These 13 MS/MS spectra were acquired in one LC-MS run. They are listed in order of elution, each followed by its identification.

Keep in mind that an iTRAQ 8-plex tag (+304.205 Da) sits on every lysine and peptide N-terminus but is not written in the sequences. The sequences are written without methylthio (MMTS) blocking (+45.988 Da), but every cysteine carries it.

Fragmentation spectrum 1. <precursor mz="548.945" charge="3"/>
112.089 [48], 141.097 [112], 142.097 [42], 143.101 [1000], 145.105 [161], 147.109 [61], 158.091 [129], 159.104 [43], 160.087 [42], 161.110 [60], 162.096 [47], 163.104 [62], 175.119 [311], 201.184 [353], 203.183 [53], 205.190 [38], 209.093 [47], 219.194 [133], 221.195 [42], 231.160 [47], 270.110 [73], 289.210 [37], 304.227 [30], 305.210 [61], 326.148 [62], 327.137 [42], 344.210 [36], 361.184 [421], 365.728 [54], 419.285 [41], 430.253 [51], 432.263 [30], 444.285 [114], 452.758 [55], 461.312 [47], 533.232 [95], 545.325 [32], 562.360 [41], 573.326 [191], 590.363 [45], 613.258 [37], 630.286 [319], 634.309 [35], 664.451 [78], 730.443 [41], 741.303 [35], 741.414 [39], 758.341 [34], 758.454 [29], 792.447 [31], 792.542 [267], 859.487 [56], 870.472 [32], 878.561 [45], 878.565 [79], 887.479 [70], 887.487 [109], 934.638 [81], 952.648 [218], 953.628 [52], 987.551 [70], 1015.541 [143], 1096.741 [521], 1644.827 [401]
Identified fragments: 175.119 y1 +R, 361.184 y3 +GE, 533.232 y5 +GD, 630.286 y6 +P, 758.341 y7 +Q, 461.312 b1 +R, 231.160 b1^2, 590.363 b2 +E, 344.210 b3^2 +P, 758.454 b4 +A, 887.487 b5 +E, 1015.541 b6 +Q, 158.091 y1-17, 613.258 y6-17, 741.303 y7-17, 573.326 b2-17, 741.414 b4-17, 870.472 b5-17, 634.309 b9-17^2, 562.360 a2, 987.551 a6, 1644.827 precursor, 270.110 int PGD
Possible identities:
- REPAEQPGDGER - high
Mods: only the fixed ones
Elemental formula: C60[13C]7H109N22[15N]O25
Calculated monoisotopic mass: 1643.8170 Da

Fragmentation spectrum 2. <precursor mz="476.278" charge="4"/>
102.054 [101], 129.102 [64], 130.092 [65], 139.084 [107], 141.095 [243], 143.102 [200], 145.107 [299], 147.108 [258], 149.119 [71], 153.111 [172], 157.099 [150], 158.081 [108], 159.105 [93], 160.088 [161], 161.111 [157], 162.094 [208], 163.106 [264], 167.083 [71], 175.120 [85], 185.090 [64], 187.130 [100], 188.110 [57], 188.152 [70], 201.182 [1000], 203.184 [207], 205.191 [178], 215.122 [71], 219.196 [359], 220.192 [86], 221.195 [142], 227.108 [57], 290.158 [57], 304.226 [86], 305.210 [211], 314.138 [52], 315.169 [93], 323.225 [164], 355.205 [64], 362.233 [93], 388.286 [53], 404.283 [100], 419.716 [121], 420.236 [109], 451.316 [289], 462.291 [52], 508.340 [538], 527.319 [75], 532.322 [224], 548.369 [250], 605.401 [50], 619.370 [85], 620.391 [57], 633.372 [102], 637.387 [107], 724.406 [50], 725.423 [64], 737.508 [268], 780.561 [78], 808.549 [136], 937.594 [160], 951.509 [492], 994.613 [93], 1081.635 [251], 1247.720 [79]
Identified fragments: 451.316 y1 +K, 508.340 y2 +G, 637.387 y3 +E, 724.406 y4 +S, 737.508 b1 +K, 808.549 b2 +A, 937.594 b3 +E, 994.613 b4 +G, 1081.635 b5 +S, 633.372 b7^2 +PS, 619.370 y3-18, 532.322 b5-18^2, 1247.720 b7-18, 780.561 a2, 102.054 imm(E), 305.210 intact tag
Possible identities:
- KAEGSPSEGK - fairly high
Mods: only the fixed ones
Elemental formula: C61[13C]21H140N21[15N]3O26
Calculated monoisotopic mass: 1901.0986 Da

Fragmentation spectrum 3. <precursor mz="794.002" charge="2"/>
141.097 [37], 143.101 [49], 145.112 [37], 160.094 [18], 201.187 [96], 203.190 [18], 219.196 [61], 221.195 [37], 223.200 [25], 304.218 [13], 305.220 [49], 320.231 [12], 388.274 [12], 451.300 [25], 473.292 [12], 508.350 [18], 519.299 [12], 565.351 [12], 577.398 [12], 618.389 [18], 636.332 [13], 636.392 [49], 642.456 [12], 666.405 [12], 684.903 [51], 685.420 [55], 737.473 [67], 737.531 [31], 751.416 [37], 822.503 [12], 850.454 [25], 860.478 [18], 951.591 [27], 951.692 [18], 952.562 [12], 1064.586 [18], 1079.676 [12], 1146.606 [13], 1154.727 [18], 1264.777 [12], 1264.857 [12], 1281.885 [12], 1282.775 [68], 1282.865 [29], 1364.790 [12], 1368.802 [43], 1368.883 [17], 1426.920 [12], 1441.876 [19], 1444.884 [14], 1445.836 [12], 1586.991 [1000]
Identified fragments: 565.351 y3 +GGK, 636.392 y4 +A, 751.416 y5 +D, 951.591 b3 +KVD, 1079.676 b5 +AG
Possible identities:
- KVDAGGK - fairly high
Mods: only the fixed ones
Elemental formula: C49[13C]21H123N18[15N]3O19
Calculated monoisotopic mass: 1585.9920 Da

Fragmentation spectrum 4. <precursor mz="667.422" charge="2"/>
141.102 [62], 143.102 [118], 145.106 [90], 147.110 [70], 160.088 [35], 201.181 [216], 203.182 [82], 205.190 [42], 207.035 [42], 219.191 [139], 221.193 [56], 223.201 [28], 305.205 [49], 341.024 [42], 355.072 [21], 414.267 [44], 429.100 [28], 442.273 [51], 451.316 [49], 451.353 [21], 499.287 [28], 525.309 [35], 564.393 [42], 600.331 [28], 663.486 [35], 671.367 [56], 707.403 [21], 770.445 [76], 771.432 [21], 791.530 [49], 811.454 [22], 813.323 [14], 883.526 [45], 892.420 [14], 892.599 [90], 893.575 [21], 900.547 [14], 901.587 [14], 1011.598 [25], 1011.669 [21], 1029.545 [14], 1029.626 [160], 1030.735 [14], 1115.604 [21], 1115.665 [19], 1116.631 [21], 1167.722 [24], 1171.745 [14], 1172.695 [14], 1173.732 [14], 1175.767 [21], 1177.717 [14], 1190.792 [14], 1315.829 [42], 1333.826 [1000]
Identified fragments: 451.316 y1 +K, 564.393 y2 +L, 791.530 y5 +GAV, 442.273 b1 +H, 600.331 b3 +TG, 671.367 b4 +A, 770.445 b5 +V, 883.526 b6 +L, 525.309 b2-18, 414.267 a1, 1333.826 precursor
Possible identities:
- HTGAVLK - fairly high
Mods: only the fixed ones
Elemental formula: C46[13C]14H104N16[15N]2O15
Calculated monoisotopic mass: 1332.8339 Da

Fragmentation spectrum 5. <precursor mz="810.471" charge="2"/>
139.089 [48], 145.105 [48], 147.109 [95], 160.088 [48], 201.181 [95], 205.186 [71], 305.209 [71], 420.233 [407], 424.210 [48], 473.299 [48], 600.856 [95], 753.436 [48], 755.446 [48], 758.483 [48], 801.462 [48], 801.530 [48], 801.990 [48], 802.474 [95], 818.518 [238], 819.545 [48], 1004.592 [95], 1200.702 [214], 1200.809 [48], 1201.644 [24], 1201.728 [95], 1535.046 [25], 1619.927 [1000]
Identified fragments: 818.518 y4, 1004.592 y6 +AD, 1200.702 y8 +PV, 600.856 y8^2, 801.462 precursor-18^2
Possible identities:
- DPVADPNKR - fairly high
Mods: only the fixed ones
Elemental formula: C56[13C]14H118N20[15N]2O21
Calculated monoisotopic mass: 1618.9252 Da

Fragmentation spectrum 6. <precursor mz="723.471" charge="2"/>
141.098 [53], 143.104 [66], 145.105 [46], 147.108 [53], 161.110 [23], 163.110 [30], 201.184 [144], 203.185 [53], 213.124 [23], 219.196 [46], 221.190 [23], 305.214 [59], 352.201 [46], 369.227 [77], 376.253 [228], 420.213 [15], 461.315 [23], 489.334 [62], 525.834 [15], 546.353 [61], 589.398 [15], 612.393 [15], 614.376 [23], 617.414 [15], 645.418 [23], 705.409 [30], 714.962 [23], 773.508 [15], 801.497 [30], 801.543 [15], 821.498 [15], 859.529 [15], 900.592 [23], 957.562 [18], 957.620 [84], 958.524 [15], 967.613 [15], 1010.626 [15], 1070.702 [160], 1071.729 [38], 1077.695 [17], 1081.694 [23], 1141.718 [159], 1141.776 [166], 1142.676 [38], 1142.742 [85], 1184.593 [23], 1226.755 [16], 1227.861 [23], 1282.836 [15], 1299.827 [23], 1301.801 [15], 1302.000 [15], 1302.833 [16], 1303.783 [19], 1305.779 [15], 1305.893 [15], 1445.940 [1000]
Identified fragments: 369.227 y3 +PPR, 900.592 y5 +VK, 957.620 y6 +G, 1070.702 y7 +I, 376.253 b1 +A, 489.334 b2 +I, 546.353 b3 +G, 645.418 b4 +V, 352.201 y3-17, 714.962 precursor-17^2, 1445.940 precursor, 589.398 int GVK, 305.214 intact tag
Possible identities:
- AIGVKPPR - high
Mods: only the fixed ones
Elemental formula: C52[13C]14H116N18[15N]2O15
Calculated monoisotopic mass: 1444.9339 Da

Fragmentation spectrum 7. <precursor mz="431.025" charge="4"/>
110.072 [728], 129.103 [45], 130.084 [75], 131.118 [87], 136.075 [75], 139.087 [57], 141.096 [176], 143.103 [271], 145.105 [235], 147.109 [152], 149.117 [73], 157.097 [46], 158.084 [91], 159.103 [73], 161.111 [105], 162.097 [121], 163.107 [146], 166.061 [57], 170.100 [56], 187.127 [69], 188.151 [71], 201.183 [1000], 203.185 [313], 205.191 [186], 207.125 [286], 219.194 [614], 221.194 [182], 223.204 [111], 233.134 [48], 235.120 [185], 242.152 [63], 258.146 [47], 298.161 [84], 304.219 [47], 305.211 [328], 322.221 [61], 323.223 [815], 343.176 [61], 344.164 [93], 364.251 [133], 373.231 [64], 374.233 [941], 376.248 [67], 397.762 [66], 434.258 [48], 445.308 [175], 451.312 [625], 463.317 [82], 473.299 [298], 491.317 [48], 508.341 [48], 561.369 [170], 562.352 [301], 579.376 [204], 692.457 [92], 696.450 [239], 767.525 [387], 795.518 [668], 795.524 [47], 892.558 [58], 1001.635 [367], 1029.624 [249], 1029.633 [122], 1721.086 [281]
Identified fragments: 451.312 y1 +K, 579.376 y2 +Q, 692.457 y3 +L, 1029.624 b8, 561.369 y2-18, 562.352 y2-17, 1001.635 a8, 1721.086 precursor, 305.211 intact tag
Possible identities:
- DAIAALGLLQK - fairly high
Mods: only the fixed ones
Elemental formula: C64[13C]14H137N19[15N]2O21
Calculated monoisotopic mass: 1720.0708 Da

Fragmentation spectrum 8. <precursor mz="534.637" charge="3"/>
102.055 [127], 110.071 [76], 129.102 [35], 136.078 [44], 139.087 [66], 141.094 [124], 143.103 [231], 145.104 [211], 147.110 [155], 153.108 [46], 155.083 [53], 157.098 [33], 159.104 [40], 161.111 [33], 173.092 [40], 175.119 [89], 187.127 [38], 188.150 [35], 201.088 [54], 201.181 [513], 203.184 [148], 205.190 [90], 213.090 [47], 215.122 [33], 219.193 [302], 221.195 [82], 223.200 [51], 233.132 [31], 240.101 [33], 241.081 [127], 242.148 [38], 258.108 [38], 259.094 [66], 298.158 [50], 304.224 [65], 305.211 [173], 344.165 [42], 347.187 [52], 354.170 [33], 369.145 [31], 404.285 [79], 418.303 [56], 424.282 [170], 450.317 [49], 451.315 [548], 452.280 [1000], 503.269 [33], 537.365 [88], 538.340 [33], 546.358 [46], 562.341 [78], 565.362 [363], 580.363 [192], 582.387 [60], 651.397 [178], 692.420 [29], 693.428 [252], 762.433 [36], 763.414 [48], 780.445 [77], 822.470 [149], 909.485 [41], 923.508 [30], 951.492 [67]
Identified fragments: 451.315 y1 +K, 580.363 y2 +E, 651.397 y3 +A, 780.445 y4 +E, 909.485 y5 +E, 452.280 b1 +F, 565.362 b2 +L, 693.428 b3 +Q, 822.470 b4 +E, 951.492 b5 +E, 562.341 y2-18, 762.433 y4-18, 763.414 y4-17, 424.282 a1, 537.365 a2, 923.508 a5, 173.092 int EA-28, 201.088 int EA, 241.081 int EE-18, 258.108 int QE, 259.094 int EE, 102.055 imm(E), 305.211 intact tag
Possible identities:
- FLQEEAEK - high
Mods: only the fixed ones
Elemental formula: C58[13C]14H116N16[15N]2O22
Calculated monoisotopic mass: 1600.8922 Da

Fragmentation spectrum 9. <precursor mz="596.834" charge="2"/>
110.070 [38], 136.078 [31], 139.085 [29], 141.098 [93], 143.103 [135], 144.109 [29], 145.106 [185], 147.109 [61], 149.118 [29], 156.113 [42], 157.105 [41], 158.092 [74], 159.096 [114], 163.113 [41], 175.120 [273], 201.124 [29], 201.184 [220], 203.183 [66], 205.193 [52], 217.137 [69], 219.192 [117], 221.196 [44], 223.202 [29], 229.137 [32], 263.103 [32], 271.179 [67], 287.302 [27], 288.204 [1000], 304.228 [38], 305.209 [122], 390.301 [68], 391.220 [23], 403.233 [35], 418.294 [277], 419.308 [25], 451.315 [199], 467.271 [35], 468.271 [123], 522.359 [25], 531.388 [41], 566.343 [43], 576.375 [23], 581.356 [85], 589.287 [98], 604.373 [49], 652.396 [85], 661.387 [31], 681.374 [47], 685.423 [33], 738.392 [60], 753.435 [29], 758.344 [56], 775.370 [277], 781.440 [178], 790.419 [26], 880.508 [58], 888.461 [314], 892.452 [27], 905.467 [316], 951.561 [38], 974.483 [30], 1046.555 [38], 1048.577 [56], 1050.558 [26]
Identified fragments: 175.120 y1 +R, 288.204 y2 +L, 403.233 y3 +D, 589.287 y5 +GE, 775.370 y6 +W, 418.294 b1 +I, 604.373 b2 +W, 661.387 b3 +G, 905.467 b5 +ED, 158.092 y1-17, 271.179 y2-17, 758.344 y6-17, 390.301 a1, 576.375 a2, 305.209 intact tag
Possible identities:
- IWGEDLR - high
Mods: only the fixed ones
Elemental formula: C47[13C]7H85N14[15N]O15
Calculated monoisotopic mass: 1191.6555 Da

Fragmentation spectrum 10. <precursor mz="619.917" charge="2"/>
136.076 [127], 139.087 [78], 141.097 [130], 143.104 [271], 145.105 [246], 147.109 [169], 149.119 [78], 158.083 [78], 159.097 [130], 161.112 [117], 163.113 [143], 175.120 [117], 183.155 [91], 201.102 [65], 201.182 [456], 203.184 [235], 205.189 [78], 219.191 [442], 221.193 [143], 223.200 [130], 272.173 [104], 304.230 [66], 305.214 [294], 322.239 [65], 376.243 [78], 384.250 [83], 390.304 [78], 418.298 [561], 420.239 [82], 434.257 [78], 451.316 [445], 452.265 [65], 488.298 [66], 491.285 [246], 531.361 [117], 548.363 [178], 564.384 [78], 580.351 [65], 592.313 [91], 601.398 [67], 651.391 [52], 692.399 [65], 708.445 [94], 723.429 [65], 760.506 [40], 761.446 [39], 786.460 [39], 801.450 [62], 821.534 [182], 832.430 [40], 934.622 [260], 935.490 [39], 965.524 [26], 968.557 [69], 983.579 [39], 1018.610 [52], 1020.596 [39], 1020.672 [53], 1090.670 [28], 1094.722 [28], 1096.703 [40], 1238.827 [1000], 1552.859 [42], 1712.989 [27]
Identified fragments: 175.120 y1 +R, 708.445 y6, 821.534 y7 +I, 418.298 b1 +L, 390.304 a1, 1238.827 precursor, 305.214 intact tag
Possible identities:
- LIHAILVR - fairly high
Mods: only the fixed ones
Elemental formula: C51[13C]7H103N16[15N]O12
Calculated monoisotopic mass: 1237.8177 Da

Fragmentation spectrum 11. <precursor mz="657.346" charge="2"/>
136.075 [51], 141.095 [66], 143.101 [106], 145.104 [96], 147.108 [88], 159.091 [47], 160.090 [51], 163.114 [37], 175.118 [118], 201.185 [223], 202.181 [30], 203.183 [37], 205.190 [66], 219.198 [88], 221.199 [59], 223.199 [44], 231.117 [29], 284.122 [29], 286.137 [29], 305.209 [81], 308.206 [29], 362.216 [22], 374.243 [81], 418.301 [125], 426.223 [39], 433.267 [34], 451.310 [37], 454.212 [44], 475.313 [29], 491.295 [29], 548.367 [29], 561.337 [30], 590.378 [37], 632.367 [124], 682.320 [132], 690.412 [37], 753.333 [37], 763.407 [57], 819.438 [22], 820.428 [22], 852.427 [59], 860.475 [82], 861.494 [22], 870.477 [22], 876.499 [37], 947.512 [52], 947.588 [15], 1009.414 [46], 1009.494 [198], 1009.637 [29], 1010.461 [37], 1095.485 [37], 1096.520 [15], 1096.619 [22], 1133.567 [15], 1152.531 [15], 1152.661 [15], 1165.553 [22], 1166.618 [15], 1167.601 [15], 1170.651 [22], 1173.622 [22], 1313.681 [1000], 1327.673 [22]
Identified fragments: 175.118 y1 +R, 561.337 y5, 632.367 y6 +A, 860.475 y8 +LD, 454.212 b1 +C, 682.320 b3 +LD, 852.427 b5 +AV, 426.223 a1, 1313.681 precursor
Possible identities:
- CLDAVVSTR - fairly high
Mods: only the fixed ones
Elemental formula: C47[13C]7H96N15[15N]O17S2
Calculated monoisotopic mass: 1312.6786 Da

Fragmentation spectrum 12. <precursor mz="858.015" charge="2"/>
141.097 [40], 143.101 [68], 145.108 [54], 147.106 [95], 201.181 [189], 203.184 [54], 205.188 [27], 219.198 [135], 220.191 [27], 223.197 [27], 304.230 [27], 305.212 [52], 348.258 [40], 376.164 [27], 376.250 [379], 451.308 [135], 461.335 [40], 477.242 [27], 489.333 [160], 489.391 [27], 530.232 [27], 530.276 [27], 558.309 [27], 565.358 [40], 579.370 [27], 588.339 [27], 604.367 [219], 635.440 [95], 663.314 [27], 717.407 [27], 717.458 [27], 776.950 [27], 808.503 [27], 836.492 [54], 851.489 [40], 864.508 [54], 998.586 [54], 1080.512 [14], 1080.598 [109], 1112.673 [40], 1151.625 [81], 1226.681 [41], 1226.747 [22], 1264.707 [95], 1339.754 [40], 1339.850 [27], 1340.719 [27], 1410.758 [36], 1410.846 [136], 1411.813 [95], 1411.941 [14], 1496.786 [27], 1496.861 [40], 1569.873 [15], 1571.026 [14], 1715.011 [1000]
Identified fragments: 635.440 y3 +AIK, 998.586 y6 +FTD, 1226.681 y8 +DL, 1339.754 y9 +I, 376.250 b1 +A, 489.333 b2 +I, 604.367 b3 +D, 717.458 b4 +L, 864.508 b5 +F, 1080.598 b7 +TD, 1151.625 b8 +A, 1264.707 b9 +I, 348.258 a1, 461.335 a2, 1715.011 precursor, 305.212 intact tag
Possible identities:
- AIDLFTDAIK - high
Mods: only the fixed ones
Elemental formula: C65[13C]14H131N17[15N]2O22
Calculated monoisotopic mass: 1714.0126 Da

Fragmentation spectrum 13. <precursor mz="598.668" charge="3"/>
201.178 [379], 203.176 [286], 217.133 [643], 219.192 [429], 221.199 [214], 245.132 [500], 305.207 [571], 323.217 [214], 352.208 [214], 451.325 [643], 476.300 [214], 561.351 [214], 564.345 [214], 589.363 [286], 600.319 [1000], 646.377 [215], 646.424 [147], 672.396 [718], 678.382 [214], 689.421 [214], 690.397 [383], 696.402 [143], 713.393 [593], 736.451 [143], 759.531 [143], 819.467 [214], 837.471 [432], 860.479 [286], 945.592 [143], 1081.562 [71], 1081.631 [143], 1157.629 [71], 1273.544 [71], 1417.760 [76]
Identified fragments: 451.325 y1 +K, 600.319 y2 +C, 713.393 y3 +I, 860.479 y4 +F, 589.363 b3 +NGL, 690.397 b4 +T, 837.471 b5 +F, 672.396 b4-18, 819.467 b5-18
Possible identities:
- NGLTFPFICK - high
Mods: only the fixed ones
Elemental formula: C69[13C]14H132N18[15N]2O19S2
Calculated monoisotopic mass: 1792.9829 Da

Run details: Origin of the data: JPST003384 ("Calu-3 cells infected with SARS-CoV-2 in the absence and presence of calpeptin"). The sample is from Homo sapiens. Digestion protease: trypsin. Recorded on TripleTOF 5600.